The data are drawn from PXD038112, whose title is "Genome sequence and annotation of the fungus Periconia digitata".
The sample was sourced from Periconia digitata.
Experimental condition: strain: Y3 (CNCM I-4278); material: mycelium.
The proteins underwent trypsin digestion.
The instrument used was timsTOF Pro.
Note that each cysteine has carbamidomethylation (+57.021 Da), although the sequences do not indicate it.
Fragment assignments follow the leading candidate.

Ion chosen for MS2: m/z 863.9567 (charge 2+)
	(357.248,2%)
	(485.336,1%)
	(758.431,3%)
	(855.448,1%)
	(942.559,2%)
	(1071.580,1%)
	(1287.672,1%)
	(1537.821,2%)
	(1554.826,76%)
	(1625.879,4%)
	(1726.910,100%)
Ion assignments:
m/z 357.248: y3 +PLK
m/z 485.336: y4 +K
m/z 758.431: y7 +SDA
m/z 942.559: y9 +AL
m/z 1287.672: y12 +SEE
m/z 1554.826: y15 +PGL
m/z 1625.879: y16 +A
m/z 1537.821: y15-NH3
m/z 855.448: prec-NH3 2+
m/z 1726.910: prec
Candidate: TAPGLSEEALSDAKPLK
Confidence: 90%
Mods: none | Calculated monoisotopic mass: 1725.9149 Da | Explained intensity: 99% | Backbone bonds with an ion: 7 of 16 | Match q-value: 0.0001 | Species: Periconia digitata | Peptide ends: one end was not made by the enzyme | Residues the ladder does not order: P3-L5, S6-E8, A9-L10, S11-A13, P15-K17